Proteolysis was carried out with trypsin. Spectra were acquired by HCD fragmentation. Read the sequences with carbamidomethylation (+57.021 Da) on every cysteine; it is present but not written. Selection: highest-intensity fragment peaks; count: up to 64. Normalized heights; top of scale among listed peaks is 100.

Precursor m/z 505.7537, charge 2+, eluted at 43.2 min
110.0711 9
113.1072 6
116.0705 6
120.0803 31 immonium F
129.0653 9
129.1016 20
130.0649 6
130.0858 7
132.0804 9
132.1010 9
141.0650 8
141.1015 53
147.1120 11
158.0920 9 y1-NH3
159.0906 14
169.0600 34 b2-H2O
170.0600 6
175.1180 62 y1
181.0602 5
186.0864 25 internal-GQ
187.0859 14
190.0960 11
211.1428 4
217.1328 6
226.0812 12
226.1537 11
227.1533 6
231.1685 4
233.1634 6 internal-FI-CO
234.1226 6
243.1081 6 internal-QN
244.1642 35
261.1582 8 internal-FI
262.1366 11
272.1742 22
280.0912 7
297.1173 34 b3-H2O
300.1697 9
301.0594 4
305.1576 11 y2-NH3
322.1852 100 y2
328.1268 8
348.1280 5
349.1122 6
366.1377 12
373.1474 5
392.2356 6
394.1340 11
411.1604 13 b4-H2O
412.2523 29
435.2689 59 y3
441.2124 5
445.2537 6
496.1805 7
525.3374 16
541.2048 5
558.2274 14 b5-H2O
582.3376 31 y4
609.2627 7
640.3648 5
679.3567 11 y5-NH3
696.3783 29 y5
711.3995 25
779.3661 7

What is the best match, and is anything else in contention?
* EGQNFIFR, probability 0.99

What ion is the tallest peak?
The annotation at m/z 322.1852 is y2, which stands for the last 2 residues (FR), charge 1+.